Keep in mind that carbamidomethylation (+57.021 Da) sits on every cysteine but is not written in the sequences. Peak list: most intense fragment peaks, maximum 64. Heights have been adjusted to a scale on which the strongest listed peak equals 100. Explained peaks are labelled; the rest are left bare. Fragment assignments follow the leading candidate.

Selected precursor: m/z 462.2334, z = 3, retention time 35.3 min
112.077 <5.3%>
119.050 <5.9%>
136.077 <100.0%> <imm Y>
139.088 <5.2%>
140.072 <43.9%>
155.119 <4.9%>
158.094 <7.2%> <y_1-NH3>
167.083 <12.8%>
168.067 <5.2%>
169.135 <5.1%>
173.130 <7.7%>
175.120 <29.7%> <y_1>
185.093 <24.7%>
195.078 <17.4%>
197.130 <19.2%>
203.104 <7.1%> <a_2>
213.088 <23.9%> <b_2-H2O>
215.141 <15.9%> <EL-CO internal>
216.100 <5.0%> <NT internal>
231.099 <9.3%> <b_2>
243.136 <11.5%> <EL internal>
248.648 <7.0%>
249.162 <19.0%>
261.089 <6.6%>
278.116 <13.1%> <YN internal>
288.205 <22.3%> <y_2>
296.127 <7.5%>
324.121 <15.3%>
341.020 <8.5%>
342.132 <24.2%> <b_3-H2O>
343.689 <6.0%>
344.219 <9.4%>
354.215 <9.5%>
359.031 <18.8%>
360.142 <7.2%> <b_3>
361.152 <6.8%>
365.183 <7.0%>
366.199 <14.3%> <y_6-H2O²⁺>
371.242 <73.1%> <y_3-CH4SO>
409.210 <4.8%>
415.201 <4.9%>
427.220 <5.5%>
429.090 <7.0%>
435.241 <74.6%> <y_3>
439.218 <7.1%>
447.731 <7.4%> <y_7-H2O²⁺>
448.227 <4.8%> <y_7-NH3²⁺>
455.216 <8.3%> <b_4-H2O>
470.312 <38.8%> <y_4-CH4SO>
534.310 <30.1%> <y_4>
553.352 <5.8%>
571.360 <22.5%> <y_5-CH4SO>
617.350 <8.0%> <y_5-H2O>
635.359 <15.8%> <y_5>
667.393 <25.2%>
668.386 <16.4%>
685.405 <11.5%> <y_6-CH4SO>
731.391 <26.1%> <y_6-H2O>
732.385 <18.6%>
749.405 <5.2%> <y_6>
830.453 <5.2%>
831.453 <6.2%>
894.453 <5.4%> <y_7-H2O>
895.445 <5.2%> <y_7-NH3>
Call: ETELYNTVM[Oxidation]LR, 0.99
PTMs: oxidation on M9
Molecular formula: C59H97N15O21S
Share of listed intensity explained: 62%
Bonds covered: 8 of 10
Protein match: Activin receptor type-1 (ACVR1, Q04771)
Organism: Homo sapiens
Observed mass: 1383.678 Da
Order not shown by the fragments: E1-T2, L4-Y5

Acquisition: The sample material stems from Homo sapiens. The proteins underwent trypsin digestion. The spectra were recorded with HCD fragmentation.